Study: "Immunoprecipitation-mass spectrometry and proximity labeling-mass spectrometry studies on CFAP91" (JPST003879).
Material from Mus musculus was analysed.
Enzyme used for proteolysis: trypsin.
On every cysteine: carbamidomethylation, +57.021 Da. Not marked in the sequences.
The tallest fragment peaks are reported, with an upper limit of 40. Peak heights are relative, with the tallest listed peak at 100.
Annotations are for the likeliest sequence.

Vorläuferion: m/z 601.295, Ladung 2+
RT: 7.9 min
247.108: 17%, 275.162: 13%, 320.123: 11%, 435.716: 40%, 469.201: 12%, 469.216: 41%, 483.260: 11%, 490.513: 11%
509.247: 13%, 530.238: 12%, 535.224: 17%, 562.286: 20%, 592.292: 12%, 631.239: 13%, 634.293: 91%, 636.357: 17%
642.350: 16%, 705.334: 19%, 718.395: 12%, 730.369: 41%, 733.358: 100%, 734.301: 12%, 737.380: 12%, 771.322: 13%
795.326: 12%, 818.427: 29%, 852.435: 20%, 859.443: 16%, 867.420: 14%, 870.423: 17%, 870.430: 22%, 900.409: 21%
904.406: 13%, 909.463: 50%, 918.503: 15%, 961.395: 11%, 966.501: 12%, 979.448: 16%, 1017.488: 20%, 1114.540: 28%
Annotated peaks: 535.224 = y4; 634.293 = y5 +V; 733.358 = y6 +V; 870.423 = y7 +H; 435.716 = y7++; 1017.488 = y8 +F; 509.247 = y8++; 1114.540 = y9 +P; 469.216 = b4; 867.420 = b8; 592.292 = parent-H2O++
Plausible peptides:
1. SPFHVVAECR (confidence 0.99)
Elemental formula: C52H80N16O15S
Monoisotopic mass: 1200.5710 Da
Intensity explained: 44%
Bond coverage: 7 of 9
Measured neutral mass: 1200.575 Da
Order not shown by the fragments: A7-E8, C9-R10